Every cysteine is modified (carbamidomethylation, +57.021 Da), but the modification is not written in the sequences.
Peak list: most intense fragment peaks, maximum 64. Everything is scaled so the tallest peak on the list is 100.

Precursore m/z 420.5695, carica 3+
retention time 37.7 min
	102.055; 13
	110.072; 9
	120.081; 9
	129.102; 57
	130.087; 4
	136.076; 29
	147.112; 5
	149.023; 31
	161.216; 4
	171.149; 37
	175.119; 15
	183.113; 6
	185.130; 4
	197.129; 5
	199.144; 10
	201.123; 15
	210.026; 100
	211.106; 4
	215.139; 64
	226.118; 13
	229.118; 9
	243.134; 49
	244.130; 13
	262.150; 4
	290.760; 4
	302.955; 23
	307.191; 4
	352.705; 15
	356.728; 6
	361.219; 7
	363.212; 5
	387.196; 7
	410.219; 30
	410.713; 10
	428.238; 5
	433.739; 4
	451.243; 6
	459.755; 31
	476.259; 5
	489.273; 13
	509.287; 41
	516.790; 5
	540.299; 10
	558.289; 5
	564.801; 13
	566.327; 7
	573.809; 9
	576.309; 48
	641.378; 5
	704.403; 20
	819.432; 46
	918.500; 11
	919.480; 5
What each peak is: y(1) +R (175.119), y(2) +S (262.150), y(3) +V (361.219), y(4) +Q (489.273), y(5) +S (576.309), y(6) +K (704.403), y(6)²⁺ (352.705), y(7) +D (819.432), y(7)²⁺ (410.219), y(8) +V (918.500), y(8)²⁺ (459.755), y(9)²⁺ +V (509.287), y(10)²⁺ +E (573.809), b(2) +LE (243.134), y(8)-NH3²⁺ (451.243), y(10)-H2O²⁺ (564.801), a(2) (215.139), int(VV-CO) (171.149), int(VV) (199.144), int(EV-CO) (201.123), int(EV-H2O) (211.106), int(EV) (229.118), int(DK) (244.130), immonium E (102.055)
Leading candidate: LEVVDKSQVSR (very high)
Mods: none
Formula: C53H94N16O19
Precursor mass error: -1.1 ppm
Intensity explained: 58%
Cleavages seen: 10 of 10
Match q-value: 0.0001
From protein: Lethal(3)malignant brain tumor-like protein 2 (L3MBTL2, Q969R5)
Residues the ladder does not order: none

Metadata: The sample analysed here came from Homo sapiens. Sample details: strain: HEK293; material: cells; extract: FLAG immunoprecipitation. The digestion used trypsin. For these measurements the instrument was Q Exactive HF and fragmentation was done by HCD.